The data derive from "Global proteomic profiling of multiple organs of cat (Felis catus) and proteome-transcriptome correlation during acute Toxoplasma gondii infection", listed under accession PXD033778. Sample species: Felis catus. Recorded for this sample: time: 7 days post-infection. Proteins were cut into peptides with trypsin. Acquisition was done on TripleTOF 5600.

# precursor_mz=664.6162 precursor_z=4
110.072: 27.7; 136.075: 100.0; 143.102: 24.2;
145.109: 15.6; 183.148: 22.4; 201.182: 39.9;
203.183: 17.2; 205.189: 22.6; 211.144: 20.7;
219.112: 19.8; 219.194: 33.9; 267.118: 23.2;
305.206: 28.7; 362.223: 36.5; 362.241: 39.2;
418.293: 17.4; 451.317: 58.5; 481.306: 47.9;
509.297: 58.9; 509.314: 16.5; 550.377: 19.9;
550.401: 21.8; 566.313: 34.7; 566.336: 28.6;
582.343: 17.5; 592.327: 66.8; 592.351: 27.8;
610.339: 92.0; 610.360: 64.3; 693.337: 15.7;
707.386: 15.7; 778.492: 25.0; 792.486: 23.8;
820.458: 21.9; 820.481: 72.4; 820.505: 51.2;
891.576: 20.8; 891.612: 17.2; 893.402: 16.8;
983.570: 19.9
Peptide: (itraq8)-GFTPLYMAAQENHLEVVK(itraq8)
Confidence in the match: 0.99
Modifications: an iTRAQ 8-plex tag on the N-terminus and an iTRAQ 8-plex tag on K18; Chemical formula: C107[13C]14H191N29[15N]2O33S; Precursor mass error: +0.2 ppm; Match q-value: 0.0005; Neutral mass: 2654.436 Da; Order not shown by the fragments: M7-H13, E15-V16
Peaks accounted for: 110.072 -> immonium H | 136.075 -> immonium Y | 183.148 -> internal PL-CO | 211.144 -> internal PL | 362.241 -> b1 | 451.317 -> y1 | 481.306 -> a2 | 509.297 -> b2 | 550.377 -> y2 | 582.343 -> a3 | 592.351 -> b3-H2O | 610.360 -> b3 | 707.386 -> b4 | 778.492 -> y4 | 792.486 -> a5 | 820.481 -> b5 | 891.576 -> y5 | 983.570 -> b6